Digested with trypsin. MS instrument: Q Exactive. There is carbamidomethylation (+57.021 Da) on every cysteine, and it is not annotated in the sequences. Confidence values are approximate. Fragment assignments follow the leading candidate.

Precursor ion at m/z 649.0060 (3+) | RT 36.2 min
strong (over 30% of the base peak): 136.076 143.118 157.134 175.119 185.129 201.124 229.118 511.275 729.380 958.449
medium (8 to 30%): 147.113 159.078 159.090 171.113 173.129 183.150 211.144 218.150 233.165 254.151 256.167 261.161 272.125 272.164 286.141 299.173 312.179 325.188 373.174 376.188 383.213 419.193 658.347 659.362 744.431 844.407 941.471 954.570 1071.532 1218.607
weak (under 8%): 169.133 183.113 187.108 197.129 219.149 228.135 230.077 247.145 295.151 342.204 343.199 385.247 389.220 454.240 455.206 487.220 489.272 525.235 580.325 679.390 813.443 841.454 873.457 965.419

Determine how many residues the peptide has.
19 residues long.

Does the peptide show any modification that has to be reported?
Nope.

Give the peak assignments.
| m/z | ion |
|---|---|
| 143.118 | internal-LG-CO |
| 157.134 | a2+ |
| 159.078 | internal-AS |
| 171.113 | internal-LG |
| 173.129 | internal-SL-CO |
| 175.119 | y1+ |
| 183.113 | internal-SL-H2O |
| 185.129 | b2+ |
| 201.124 | internal-SL |
| 219.149 | internal-VF-CO |
| 228.135 | internal-IN |
| 230.077 | internal-ND |
| 233.165 | internal-FI-CO |
| 247.145 | internal-VF |
| 256.167 | b3+ |
| 261.161 | internal-FI |
| 272.125 | internal-GDV |
| 286.141 | internal-LGD |
| 295.151 | y2-NH3+ |
| 312.179 | y2+ |
| 325.188 | b4-H2O+ |
| 343.199 | b4+ |
| 373.174 | internal-SLGD |
| 383.213 | y3+ |
| 385.247 | internal-LASL |
| 419.193 | internal-GDVF |
| 511.275 | y5+ |
| 658.347 | y6+ |
| 729.380 | y7+ |
| 844.407 | y8+ |
| 958.449 | y9+ |
| 1071.532 | y10+ |
| 1218.607 | y11+ |

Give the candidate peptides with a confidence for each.
ALASLGDVFINDAFGAAHR
How sure: 99%

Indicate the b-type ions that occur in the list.
b2, b3 and b4.

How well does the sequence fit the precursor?
Calc. m/z 649.0024, error +5.6 ppm.

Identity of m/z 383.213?
m/z 383.213, ion y3+, the last 3 residues (AHR), charge 1+.

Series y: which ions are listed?
y1, y2, y3, y5, y6, y7, y8, y9, y10 and y11.